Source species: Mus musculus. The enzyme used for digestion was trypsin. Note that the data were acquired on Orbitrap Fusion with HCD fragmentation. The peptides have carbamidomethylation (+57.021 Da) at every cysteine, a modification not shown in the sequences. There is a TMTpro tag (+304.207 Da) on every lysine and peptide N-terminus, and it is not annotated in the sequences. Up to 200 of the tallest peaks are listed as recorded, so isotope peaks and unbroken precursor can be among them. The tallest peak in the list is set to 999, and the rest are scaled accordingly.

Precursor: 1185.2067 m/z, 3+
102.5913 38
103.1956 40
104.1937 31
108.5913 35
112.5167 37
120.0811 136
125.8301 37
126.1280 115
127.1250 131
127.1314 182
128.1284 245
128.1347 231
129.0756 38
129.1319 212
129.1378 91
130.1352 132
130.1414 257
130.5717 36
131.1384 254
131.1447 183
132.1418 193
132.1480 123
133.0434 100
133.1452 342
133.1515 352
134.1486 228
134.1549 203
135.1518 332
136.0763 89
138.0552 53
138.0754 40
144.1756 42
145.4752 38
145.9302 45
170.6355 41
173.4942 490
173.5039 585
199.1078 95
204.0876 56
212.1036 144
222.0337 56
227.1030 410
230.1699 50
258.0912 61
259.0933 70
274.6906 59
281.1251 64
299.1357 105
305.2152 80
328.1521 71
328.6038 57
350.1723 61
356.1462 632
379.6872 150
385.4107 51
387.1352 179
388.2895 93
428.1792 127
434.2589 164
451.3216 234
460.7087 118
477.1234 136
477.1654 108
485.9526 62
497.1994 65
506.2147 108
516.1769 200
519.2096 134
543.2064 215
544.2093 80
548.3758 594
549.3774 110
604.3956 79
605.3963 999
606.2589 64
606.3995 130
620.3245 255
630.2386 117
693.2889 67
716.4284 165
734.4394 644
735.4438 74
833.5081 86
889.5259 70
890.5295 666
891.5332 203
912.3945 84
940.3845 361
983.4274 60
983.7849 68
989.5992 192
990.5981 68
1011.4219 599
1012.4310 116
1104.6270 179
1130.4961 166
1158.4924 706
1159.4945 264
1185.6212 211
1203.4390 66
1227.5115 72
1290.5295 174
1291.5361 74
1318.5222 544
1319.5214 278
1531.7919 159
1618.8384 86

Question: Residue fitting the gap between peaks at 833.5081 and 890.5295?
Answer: The gap comes to 57.0214. The residue that fits is glycine (G), residue mass 57.0215.

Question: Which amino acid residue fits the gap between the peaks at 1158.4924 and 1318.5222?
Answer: The difference is 160.0298, which corresponds to cysteine (C) with carbamidomethylation, residue mass 160.0306.

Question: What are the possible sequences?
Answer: {"EGECCAFCPEEYVSPNSEDVGVEGPK": "99%"}

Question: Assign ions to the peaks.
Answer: 605.3963: y3 | 1158.4924: b7 | 890.5295: y6 | 734.4394: y4 | 356.1462: internal PEE | 1011.4219: b6 | 548.3758: y2 | 1318.5222: b8 | 227.1030: internal PE | 940.3845: b5 | 133.1515: reporter ion | 133.1452: reporter ion | 135.1518: reporter ion | 1319.5214: b8 iso1 | 1159.4945: b7 iso1 | 130.1414: reporter ion | 620.3245: b3 | 131.1384: reporter ion | 128.1284: reporter ion | 451.3216: y1 | 128.1347: reporter ion | 134.1486: reporter ion | 543.2064: internal PNSED | 129.1319: reporter ion | 134.1549: reporter ion | 891.5332: y6 iso1 | 516.1769: internal CPEE | 132.1418: reporter ion | 989.5992: y7 | 131.1447: reporter ion | 127.1314: reporter ion | 387.1352: internal CPE | 1104.6270: y8 | 1290.5295: a8 | 1130.4961: a7 | 716.4284: y4-18 | 434.2589: b1 | 1531.7919: y12 | 212.1036: internal PN | 120.0811: F immonium | 519.2096: internal PEEY | 130.1352: reporter ion | 127.1250: reporter ion | 606.3995: y3 iso1 | 428.1792: internal PNSE | 132.1480: reporter ion | 1012.4310: b6 iso1 | 126.1280: reporter ion | 549.3774: y2 iso1 | 299.1357: internal SPN | 133.0434: C(cam) immonium | 199.1078: internal PE-28 | 129.1378: reporter ion | 136.0763: Y immonium | 833.5081: y5 | 1618.8384: y13 | 912.3945: a5 | 544.2093: internal PNSED iso1 | 305.2152: tag ion | 735.4438: y4 iso1 | 1291.5361: a8 iso1 | 259.0933: internal EE | 990.5981: y7 iso1 | 281.1251: internal SPN-18 | 258.0912: internal CP | 350.1723: internal YVS | 983.4274: a6 | 274.6906: y2^2+

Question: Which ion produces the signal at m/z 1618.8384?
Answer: The ion y13 gives the peak at m/z 1618.8384; it corresponds to the last 13 residues (SPNSEDVGVEGPK), charge 1+.